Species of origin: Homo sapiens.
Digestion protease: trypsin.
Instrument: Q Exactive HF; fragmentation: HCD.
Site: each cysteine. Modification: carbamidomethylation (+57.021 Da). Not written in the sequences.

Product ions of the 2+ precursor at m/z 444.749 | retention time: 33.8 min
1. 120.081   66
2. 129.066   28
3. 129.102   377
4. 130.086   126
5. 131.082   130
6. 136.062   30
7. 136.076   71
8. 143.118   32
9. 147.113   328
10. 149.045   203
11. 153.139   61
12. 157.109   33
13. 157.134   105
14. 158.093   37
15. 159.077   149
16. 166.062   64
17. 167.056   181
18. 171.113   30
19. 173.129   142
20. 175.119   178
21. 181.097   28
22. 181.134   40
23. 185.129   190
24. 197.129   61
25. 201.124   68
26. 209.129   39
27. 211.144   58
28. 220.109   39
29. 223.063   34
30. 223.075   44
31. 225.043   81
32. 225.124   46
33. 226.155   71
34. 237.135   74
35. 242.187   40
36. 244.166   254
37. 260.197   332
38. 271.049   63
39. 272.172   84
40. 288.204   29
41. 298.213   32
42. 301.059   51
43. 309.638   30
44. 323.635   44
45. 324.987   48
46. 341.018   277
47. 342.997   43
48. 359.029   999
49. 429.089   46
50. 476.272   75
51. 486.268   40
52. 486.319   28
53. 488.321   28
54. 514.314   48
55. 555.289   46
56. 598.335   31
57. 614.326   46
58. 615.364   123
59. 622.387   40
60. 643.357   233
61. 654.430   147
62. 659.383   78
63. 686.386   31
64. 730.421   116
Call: SAAGNSILR
ID confidence: 90%
Mods: none
Monoisotopic mass: 887.4825 Da
Explained intensity: 12%
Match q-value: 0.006
Protein: GTPase IMAP family member 2 (GIMAP2, Q9UG22)
Order not shown by the fragments: S1-A2, G4-N5, S6-I7
Matched peaks: 175.12 -> y1, 288.20 -> y2, 488.32 -> y4, 659.38 -> y6, 730.42 -> y7, 159.08 -> b2, 157.11 -> y1-H2O, 158.09 -> y1-NH3, 131.08 -> a2